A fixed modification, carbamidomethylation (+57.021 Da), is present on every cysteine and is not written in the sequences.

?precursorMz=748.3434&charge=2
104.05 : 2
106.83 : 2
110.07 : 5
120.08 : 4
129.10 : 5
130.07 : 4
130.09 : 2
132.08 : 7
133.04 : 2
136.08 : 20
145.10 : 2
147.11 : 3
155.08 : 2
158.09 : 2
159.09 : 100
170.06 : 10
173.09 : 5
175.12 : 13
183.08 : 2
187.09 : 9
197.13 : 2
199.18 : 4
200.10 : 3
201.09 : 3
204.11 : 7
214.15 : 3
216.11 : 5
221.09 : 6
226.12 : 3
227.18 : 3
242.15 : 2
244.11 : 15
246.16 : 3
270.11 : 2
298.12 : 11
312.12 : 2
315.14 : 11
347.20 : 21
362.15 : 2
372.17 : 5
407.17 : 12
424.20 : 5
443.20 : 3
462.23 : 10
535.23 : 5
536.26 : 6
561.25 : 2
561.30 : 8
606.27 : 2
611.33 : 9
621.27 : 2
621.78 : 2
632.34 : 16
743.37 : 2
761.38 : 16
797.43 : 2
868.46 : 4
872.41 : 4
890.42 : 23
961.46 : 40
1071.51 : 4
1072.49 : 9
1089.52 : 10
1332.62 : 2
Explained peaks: 175.12 y1, 246.16 y2, 347.20 y3, 462.23 y4, 561.30 y5, 632.34 y6, 761.38 y7, 890.42 y8, 961.46 y9, 1089.52 y10, 1332.62 y12, 221.09 b2, 407.17 b3, 535.23 b4, 606.27 b5, 158.09 y1-NH3, 743.37 y7-H2O, 872.41 y8-H2O, 1071.51 y10-H2O, 1072.49 y10-NH3, 536.26 y10-H2O^2, 145.10 internal-TA-CO, 155.08 internal-TA-H2O, 173.09 internal-TA, 183.08 internal-AE-H2O, 200.10 internal-QA, 201.09 internal-AE, 216.11 internal-GW-CO, 244.11 internal-GW, 315.14 internal-WQ, 372.17 internal-GWQ, 443.20 internal-GWQA, 136.08 immonium Y, 159.09 immonium W
Interpretation: YGWQAEEAVDTAR
Conf.: confident
Modified residues: none
Chemical formula: C65H94N18O23
Monoisotopic mass: 1494.6739 Da
Share of listed intensity explained: 77%
From protein: Cysteine desulfurase IscS (iscS, B6EGX5)
Protein positions: 45-57
Measured neutral mass: 1494.672 Da

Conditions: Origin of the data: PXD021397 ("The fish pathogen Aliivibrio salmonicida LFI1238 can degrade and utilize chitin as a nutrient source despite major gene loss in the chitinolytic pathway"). Taxonomy: Aliivibrio salmonicida LFI1238. Digestion: trypsin. Instrument: Q Exactive (fragmentation by HCD).